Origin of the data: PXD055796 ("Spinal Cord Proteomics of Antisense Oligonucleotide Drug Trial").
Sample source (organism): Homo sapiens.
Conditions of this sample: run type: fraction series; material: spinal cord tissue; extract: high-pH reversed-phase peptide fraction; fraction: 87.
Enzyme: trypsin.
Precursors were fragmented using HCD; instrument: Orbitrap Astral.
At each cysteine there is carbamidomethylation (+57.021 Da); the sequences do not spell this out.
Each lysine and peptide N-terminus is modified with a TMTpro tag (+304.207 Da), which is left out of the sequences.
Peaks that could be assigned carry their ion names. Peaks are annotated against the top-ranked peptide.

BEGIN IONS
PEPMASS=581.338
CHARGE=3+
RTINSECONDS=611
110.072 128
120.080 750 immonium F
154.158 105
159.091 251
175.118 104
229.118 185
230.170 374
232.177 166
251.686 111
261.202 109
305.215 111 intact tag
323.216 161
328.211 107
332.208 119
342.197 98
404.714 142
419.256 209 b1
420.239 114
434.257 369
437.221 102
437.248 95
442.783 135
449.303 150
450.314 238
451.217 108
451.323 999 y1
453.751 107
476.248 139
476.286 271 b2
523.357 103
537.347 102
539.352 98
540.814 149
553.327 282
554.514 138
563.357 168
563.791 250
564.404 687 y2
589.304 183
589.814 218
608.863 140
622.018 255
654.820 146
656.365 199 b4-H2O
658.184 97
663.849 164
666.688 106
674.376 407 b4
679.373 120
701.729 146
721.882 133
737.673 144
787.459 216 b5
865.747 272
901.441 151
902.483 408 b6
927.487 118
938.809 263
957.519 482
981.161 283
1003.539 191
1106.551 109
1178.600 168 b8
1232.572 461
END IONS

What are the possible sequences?
NGPTLDEFLK [0.99]

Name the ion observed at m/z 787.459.
The peak at m/z 787.459 is assigned to b5, which represents the first 5 residues (NGPTL), charge 1+.

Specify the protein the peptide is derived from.
Protein KHNYN (KHNYN, O15037), residues 583 to 592.

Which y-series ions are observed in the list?
y1 and y2.

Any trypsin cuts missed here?
Missed sites: 0.